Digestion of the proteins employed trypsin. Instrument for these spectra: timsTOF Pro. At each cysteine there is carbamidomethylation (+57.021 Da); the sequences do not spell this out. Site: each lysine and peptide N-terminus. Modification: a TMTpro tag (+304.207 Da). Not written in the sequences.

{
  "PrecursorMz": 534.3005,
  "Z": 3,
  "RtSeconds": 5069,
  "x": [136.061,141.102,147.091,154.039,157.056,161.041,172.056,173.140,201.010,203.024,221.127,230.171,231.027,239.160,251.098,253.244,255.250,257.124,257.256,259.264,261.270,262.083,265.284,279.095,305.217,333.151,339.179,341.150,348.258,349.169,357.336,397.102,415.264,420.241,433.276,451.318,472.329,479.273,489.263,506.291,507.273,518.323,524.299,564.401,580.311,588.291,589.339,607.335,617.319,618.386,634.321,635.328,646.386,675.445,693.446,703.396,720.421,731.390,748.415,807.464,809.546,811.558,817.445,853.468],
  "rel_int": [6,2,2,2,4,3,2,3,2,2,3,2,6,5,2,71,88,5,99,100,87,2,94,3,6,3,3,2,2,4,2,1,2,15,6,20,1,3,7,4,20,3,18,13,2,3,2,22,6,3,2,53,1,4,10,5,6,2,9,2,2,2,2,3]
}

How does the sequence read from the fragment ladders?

Neutral mass 1599.880 Da (precursor m/z 534.3005, 3+).

The y series goes from the C-terminus, and its starting value is water plus a proton (19.018):
y1 451.318: +432.300 = K(+304.21)
y2 564.401: +113.083 = L/I
y3 693.446: +129.045 = E
y4 853.468: +160.022 = C(+57.02)
From the last y ion to the whole peptide (MH+): 747.42 = a gap, not read here

The b series goes from the N-terminus, and its starting value is a proton (1.007):
b1 420.241: +419.234 = D with the terminal +304.21
b2 507.273: +87.032 = S
b3 635.328: +128.055 = Q
b4 748.415: +113.087 = L/I

The peptide matched here is DSQICELK; its mass is calculated as 1599.879 Da. The steps do not tell L from I, so the letters chosen there are not shown by the ladders.

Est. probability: 0.99
Marked peaks:
- b1, 420.241
- y1, 451.318
- a2, 479.273
- b2-H2O, 489.263
- b2, 507.273
- y2, 564.401
- a3, 607.335
- b3-H2O, 617.319
- b3, 635.328
- y3, 693.446
- a4, 720.421
- b4-NH3, 731.390
- b4, 748.415
- y4, 853.468